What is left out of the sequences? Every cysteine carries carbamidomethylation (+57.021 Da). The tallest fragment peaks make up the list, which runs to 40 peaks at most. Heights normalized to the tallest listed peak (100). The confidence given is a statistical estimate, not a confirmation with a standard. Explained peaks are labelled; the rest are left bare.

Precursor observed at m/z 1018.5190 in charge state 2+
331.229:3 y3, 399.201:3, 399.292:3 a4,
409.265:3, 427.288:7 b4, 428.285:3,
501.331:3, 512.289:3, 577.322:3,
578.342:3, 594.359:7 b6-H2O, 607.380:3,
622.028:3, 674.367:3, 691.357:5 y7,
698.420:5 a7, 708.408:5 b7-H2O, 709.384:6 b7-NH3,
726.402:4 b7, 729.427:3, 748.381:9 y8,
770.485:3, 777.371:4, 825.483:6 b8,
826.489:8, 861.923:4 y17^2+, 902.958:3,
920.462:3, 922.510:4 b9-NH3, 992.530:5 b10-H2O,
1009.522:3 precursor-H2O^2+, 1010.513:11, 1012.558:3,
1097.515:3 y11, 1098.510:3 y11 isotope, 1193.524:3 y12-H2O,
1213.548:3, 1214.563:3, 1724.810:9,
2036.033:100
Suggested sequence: VTLLGQNVNAYDGDGSTLAK
Assignment confidence: 90%
Other candidates: none
PTMs: none
Formula: C87H142N24O32
Theoretical neutral mass: 2035.0222 Da
Precursor error: +0.6 ppm
Bond coverage: 8 of 19
From protein: tRNA-2-methylthio-N(6)-dimethylallyladenosine synthase (miaB, A0A0H3C5U7)
Location: 204-223
Species: Caulobacter vibrioides
Neutral mass: 2035.023 Da
Termini: one end was not made by the enzyme
Order not fixed by the main ion series: V1-L3, G5-N7, A10-D12, D14-T17, L18-K20

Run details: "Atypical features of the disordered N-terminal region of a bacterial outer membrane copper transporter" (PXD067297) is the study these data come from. Taxon: Caulobacter vibrioides NA1000. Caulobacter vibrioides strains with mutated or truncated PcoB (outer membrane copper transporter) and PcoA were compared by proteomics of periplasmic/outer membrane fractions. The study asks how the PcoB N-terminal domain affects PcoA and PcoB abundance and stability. The sample: strain: NA1000; medium: PYE. Proteins were subjected to digestion with trypsin. The data come from timsTOF Pro.